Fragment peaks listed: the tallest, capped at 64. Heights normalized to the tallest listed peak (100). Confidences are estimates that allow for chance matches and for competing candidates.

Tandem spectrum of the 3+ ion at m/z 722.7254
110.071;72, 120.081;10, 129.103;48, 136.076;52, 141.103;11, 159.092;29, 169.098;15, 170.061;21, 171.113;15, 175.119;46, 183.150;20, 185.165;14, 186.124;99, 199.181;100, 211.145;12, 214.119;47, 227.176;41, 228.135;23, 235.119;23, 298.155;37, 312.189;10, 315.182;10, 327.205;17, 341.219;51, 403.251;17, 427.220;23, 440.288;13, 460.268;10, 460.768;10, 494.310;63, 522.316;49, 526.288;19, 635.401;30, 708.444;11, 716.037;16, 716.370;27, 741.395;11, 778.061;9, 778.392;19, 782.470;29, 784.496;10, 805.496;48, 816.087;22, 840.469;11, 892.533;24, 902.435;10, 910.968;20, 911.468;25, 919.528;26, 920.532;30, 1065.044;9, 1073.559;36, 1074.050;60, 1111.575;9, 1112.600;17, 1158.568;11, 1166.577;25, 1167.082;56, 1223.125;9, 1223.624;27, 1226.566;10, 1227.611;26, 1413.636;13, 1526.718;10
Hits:
* WKPLTDVVDGYSPTLPHLK (99%)
PTMs: none
Share of listed intensity explained: 29%
Bond coverage: 9 of 18
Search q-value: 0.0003
Order not shown by the fragments: W1-K2, P3-D6, V8-D9, T14-L15, P16-K19
Fragment assignments: 110.07 imm. H | 129.10 y1-H2O | 136.08 imm. Y | 159.09 imm. W | 298.16 b2-NH3 | 315.18 b2 | 403.25 y7^2+ | 427.22 int(PLTD) | 494.31 y4 | 526.29 int(PLTDV) | 708.44 y6 | 741.40 b6 | 805.50 y7 | 840.47 b7 | 892.53 y8 | 1111.58 b10 | 1112.60 y10
Likely also present: IINVIGEPIDERGDINTDHFLPIHR, charge 4, m/z 721.63; its peaks: 175.12 y1 | 227.18 b2 | 341.22 b3 | 440.29 b4 | 522.32 y4 | 635.40 y5 | 782.47 y6 | 919.53 y7

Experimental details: The proteins underwent trypsin digestion. The technique used to fragment the peptides was HCD.